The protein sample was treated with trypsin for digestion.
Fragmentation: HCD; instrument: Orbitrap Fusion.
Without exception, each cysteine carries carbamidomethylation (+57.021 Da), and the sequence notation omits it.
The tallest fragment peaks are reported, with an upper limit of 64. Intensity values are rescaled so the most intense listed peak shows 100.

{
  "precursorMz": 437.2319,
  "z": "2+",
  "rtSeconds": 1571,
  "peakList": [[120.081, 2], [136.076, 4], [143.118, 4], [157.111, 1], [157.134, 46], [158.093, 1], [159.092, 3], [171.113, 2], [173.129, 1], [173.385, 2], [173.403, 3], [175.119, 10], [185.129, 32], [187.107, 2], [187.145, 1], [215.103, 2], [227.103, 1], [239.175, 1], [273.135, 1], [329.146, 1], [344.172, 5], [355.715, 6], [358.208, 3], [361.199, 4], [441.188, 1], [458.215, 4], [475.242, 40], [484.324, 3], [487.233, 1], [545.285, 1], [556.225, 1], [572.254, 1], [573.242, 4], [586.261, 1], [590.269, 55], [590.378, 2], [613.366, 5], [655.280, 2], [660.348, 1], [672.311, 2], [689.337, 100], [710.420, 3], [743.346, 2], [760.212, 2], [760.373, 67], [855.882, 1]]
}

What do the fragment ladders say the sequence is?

With m/z 437.2319 and charge 2+, the precursor has a neutral mass of 872.449 Da.

Reading the y ions from the C-terminus, with water plus a proton (19.018) as the start:
y1 175.119: +156.101 = R
y2 361.199: +186.080 = W
y3 475.242: +114.043 = N
y4 590.269: +115.027 = D
y5 689.337: +99.068 = V
y6 760.373: +71.036 = A
Taking the last y ion from MH+ leaves 113.08 = L/I

Result: LAVDNWR, 872.450 Da (calculated). The masses do not tell L from I, so that choice is not read from the ladders.

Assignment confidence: 99%
Peaks accounted for: 143.118 [int. AV-CO]; 157.134 [a2]; 158.093 [y1-NH3]; 159.092 [imm(W)]; 171.113 [int. AV]; 175.119 [y1]; 185.129 [b2]; 187.107 [int. VD-CO]; 215.103 [int. VD]; 329.146 [int. VDN]; 344.172 [y2-NH3]; 361.199 [y2]; 458.215 [y3-NH3]; 475.242 [y3]; 572.254 [y4-H2O]; 573.242 [y4-NH3]; 590.269 [y4]; 672.311 [y5-NH3]; 689.337 [y5]; 743.346 [y6-NH3]; 760.373 [y6]